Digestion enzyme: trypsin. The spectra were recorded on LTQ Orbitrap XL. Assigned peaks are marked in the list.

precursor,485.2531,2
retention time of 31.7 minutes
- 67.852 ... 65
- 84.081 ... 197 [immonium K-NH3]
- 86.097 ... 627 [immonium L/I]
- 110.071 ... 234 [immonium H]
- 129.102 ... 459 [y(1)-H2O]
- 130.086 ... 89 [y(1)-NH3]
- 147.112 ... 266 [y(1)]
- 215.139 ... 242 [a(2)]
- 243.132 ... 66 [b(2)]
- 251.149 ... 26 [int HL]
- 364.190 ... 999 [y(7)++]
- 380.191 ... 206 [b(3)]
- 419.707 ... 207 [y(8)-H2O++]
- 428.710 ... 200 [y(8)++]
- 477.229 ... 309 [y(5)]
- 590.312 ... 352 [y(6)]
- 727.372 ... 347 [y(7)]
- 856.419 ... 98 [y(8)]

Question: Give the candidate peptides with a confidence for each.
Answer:
#1 IEHLSGGEK (prob. 99%)

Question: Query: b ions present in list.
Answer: b2 and b3.

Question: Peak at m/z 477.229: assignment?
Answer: m/z 477.229: y(5), the last 5 residues (SGGEK), charge 1+.

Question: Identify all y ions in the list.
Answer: y1, y5, y6, y7 and y8.